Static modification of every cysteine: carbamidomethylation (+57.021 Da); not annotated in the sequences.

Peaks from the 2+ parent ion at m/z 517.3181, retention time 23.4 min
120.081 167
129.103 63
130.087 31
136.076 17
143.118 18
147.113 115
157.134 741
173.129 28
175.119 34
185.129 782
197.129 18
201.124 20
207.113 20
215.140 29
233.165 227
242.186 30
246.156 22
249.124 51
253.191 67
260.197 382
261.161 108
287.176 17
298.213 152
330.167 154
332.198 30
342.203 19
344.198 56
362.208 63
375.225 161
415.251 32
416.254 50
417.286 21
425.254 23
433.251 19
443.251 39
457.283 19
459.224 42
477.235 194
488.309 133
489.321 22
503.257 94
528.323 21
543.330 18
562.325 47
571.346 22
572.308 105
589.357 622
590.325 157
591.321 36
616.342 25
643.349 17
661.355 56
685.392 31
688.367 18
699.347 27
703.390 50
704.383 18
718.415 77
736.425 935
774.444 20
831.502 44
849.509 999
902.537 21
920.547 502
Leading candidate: LALFTLDIK, near certain, 99%
Mods: none; Bonds covered: 8 of 8; Taxon: Vibrio cholerae; Stretches of unproven order: none
Interpreted peaks: 849.509 = y7, 736.425 = y6, 185.129 = b2, 157.134 = a2, 589.357 = y5, 920.547 = y8, 260.197 = y2, 233.165 = int(LF-CO), 477.235 = int(FTLD), 120.081 = immonium F, 375.225 = y3, 330.167 = int(TLD), 298.213 = b3, 488.309 = y4, 147.113 = y1, 261.161 = int(LF), 718.415 = y6-H2O, 129.103 = y1-H2O, 362.208 = int(LFT), 344.198 = int(LFT-H2O), 249.124 = int(FT), 416.254 = y7-H2O++, 831.502 = y7-H2O, 443.251 = int(TLDI), 130.087 = y1-NH3, 242.186 = y2-H2O, 332.198 = int(ALF), 215.140 = int(TL), 425.254 = y7++, 571.346 = y5-H2O, 528.323 = b5-H2O, 902.537 = y8-H2O, 774.444 = b7, 342.203 = int(LDI), 197.129 = int(TL-H2O)

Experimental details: The specimen is from Vibrio cholerae O1 biovar El Tor str. N16961. Sample conditions: strain: N16961; material: membrane fraction; fraction: gel band 10. Protease for the digest: trypsin. Measurements were performed with Orbitrap Fusion Lumos as the instrument.